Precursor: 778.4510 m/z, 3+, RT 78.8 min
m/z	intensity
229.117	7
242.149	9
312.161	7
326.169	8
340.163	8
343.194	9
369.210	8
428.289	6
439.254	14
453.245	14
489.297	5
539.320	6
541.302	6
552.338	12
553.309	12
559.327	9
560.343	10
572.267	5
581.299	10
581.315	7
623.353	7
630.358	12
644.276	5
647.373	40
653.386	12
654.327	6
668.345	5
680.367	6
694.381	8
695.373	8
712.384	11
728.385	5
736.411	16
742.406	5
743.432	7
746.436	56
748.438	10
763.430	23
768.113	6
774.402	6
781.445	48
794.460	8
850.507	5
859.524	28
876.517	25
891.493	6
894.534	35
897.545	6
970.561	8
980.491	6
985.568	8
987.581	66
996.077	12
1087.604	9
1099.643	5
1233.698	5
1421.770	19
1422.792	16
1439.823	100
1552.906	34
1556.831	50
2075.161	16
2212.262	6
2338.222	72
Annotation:
489.297  y4
560.343  y5
647.373  y6
746.436  y7
859.524  y8
987.581  y9
1439.823  y13
1552.906  y14
996.077  y18 2+
242.149  b2
343.194  b3
539.320  b5
781.445  b7
894.534  b8
1233.698  b11
630.358  y6-NH3
970.561  y9-NH3
1422.792  y13-NH3
2075.161  y19-NH3
326.169  b3-NH3
763.430  b7-H2O
876.517  b8-H2O
340.163  int(PQN)
439.254  int(PVLE)
453.245  int(IPQN)
552.338  int(PVLEI)
Proposed sequence: LQTPVLEIPQNIQIVSAQTLK
Estimated confidence: 0.99
PTMs: none; Monoisotopic mass: 2332.3366 Da; Error: -2.3 ppm; Share of listed intensity explained: 61%; Bonds covered: 12 of 20; From protein: Iron complex outermembrane recepter protein (SAMN05444388_104265, A0A1M5MQV2); Protein's organism: Flavobacterium johnsoniae

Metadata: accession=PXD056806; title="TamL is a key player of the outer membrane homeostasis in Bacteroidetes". Sample: Flavobacterium johnsoniae. Protein cleavage by trypsin. The instrument used was timsTOF Pro.